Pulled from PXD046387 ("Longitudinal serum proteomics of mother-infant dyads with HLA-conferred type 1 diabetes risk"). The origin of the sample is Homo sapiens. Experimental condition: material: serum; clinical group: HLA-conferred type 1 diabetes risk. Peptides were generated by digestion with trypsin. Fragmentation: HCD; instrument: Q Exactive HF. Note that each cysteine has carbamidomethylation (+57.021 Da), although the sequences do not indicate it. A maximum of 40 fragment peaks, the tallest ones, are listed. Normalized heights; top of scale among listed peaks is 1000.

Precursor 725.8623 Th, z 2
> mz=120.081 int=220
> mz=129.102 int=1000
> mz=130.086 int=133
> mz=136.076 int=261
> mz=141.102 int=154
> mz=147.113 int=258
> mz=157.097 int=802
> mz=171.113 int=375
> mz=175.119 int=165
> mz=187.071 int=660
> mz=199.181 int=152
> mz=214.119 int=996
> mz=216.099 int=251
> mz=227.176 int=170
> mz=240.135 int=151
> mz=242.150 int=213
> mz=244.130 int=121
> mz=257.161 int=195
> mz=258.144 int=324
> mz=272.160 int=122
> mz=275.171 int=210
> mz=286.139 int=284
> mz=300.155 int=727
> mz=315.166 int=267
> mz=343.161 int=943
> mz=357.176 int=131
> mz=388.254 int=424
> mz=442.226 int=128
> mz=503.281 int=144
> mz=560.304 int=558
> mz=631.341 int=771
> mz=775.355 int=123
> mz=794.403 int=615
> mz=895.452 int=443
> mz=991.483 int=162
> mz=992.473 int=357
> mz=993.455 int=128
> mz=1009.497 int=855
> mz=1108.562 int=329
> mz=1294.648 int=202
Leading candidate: [Carbamyl]-LGEVNTYAGDLQK
Probability correct: 0.90
Runners-up: none close
Mods: carbamylation on the N-terminus
Monoisotopic mass: 1449.7100 Da
Mass error: +0.1 ppm
Bond coverage: 12 of 12
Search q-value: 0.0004
From protein: Apolipoprotein A-IV (APOA4, P06727)
Position in protein: 66-78
Species: Homo sapiens
Observed mass: 1449.710 Da
Order not shown by the fragments: none
Peak identities:
a1+	129.102
y1-NH3+	130.086
Y immonium	136.076
y1+	147.113
b1+	157.097
int(GE)	187.071
b2+	214.119
int(NT)	216.099
int(LQ)	242.150
y2-H2O+	257.161
y2-NH3+	258.144
y2+	275.171
int(GEV)	286.139
a3+	315.166
b3+	343.161
int(DLQ)	357.176
y3+	388.254
b4+	442.226
y4+	503.281
y5+	560.304
y6+	631.341
y7+	794.403
y8+	895.452
y9-H2O+	991.483
y9-NH3+	992.473
y9+	1009.497
y10+	1108.562